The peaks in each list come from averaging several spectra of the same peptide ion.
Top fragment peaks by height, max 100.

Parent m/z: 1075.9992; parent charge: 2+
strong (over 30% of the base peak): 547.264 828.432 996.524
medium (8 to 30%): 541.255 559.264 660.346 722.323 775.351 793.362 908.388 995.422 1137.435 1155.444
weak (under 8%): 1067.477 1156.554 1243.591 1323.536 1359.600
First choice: TAEASVYADSC[Carbamidomethyl]PAPALPSESK
Reliability: 0.90
Alternatives: none found
Modifications: carbamidomethylation on C11; Theoretical neutral mass: 2149.9838 Da; Order not fixed by the main ion series: T1-V6, P12-A13, P14-A15, P17-K21
Explained peaks:
547.264 y5
660.346 y6 +L
828.432 y8 +PA
996.524 y10 +PA
1156.554 y11 +C[Carbamidomethyl]
1243.591 y12 +S
559.264 b6
722.323 b7 +Y
793.362 b8 +A
908.388 b9 +D
995.422 b10 +S
1155.444 b11 +C[Carbamidomethyl]
1323.536 b13 +PA
541.255 b6-H2O
775.351 b8-H2O
1137.435 b11-H2O
1067.477 p-NH3^2

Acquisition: Organism of origin: Zea mays. Fragmentation: CID.